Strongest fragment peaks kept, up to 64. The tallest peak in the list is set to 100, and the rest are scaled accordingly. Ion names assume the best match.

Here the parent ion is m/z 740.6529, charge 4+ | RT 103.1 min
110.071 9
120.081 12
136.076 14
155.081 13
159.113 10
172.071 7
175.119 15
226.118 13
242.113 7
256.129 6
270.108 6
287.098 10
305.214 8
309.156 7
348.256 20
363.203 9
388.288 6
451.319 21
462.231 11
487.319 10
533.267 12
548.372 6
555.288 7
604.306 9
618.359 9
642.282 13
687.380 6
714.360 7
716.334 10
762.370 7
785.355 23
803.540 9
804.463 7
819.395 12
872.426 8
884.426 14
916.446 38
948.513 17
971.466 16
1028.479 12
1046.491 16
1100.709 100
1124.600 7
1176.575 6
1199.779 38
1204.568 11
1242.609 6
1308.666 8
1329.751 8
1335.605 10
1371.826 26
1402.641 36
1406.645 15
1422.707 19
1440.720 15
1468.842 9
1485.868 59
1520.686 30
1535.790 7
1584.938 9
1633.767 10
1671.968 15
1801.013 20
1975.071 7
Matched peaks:
m/z 172.071: NG internal
m/z 175.119: y1
m/z 287.098: NGD internal
m/z 305.214: tag ion
m/z 487.319: b2-H3PO4
m/z 618.359: b3-H3PO4
m/z 716.334: b3
m/z 785.355: b4-H2O
m/z 803.540: y4
m/z 804.463: b5-H3PO4
m/z 884.426: b5-H2O
m/z 948.513: b7-H3PO4
m/z 971.466: b6-H2O
m/z 1028.479: b7-H2O
m/z 1046.491: b7
m/z 1100.709: y7
m/z 1199.779: y8
m/z 1371.826: y10
m/z 1468.842: y11-NH3
m/z 1485.868: y11
m/z 1584.938: y12
m/z 1671.968: y13
m/z 1801.013: y14
Best candidate: [TMTpro]-S[Phospho]LMSVSGIESVNGDVPVTPVK[TMTpro]R
Confidence: 99%
Elemental formula: C113[13C]14H218N29[15N]4O42PS | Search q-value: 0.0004 | Observed mass: 2958.582 Da | Residues whose order the peaks leave open: S1-M3, S4-G7, G13-D14, P16-T18, P19-K21

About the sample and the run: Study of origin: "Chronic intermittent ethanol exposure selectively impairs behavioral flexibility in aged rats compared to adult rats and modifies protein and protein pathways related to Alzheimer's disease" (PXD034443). The sample was prepared from Rattus norvegicus. Digestion: trypsin. Instrument for these spectra: Q Exactive HF.